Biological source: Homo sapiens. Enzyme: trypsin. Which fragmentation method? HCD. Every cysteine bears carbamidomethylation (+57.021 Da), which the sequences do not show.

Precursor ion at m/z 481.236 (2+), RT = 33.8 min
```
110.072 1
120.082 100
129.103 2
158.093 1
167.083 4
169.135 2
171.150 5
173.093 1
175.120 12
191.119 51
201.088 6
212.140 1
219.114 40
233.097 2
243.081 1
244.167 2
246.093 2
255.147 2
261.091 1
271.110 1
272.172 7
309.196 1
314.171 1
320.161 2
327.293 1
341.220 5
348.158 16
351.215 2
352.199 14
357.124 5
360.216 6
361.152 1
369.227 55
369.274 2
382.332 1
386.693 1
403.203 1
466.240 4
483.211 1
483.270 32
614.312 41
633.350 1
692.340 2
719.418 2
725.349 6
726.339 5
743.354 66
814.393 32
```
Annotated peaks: [(175.12, "y1 +R"), (272.17, "y2 +P"), (369.23, "y3 +P"), (483.27, "y4 +N"), (614.31, "y5 +M"), (743.35, "y6 +E"), (814.39, "y7 +A"), (219.11, "b2 +FA"), (348.16, "b3 +E"), (158.09, "y1-17"), (255.15, "y2-17"), (351.22, "y3-18"), (352.20, "y3-17"), (466.24, "y4-17"), (725.35, "y6-18"), (191.12, "a2"), (320.16, "a3"), (173.09, "int AE-28"), (201.09, "int AE"), (233.10, "int EM-28"), (243.08, "int EM-18"), (246.09, "int MN"), (261.09, "int EM"), (120.08, "imm F")]
Best candidate: FAEMNPPR
Reliability: 99%
Modifications: none
Formula: C42H64N12O12S
Calculated monoisotopic mass: 960.4487 Da
Explained intensity: 90%
Bond coverage: 7 of 7
Protein: Mediator of RNA polymerase II transcription subunit 14 (MED14, O60244)
Organism: Homo sapiens